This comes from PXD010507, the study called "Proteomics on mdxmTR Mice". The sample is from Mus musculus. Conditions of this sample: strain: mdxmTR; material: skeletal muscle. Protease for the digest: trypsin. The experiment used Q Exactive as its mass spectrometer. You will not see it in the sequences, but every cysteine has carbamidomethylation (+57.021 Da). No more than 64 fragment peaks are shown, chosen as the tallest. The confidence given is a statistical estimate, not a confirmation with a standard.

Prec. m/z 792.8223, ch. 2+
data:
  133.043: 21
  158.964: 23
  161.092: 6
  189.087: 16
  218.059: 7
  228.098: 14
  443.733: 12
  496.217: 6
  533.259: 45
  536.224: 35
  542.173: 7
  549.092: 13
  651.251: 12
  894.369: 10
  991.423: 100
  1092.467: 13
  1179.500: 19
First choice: TSGCSTPSGVDCGSGR (prob. 0.90)
Formula: C58H97N21O27S2 | Calculated mass: 1583.6304 Da | Mass error: -0.2 ppm | Intensity explained: 72% | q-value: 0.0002
Ion assignments:
  133.04 imm C(cam)
  161.09 a2
  189.09 b2
  218.06 int(GC)
  228.10 b3-18
  496.22 y10^2
  536.22 y5
  651.25 y6
  894.37 y9
  991.42 y10
  1092.47 y11
  1179.50 y12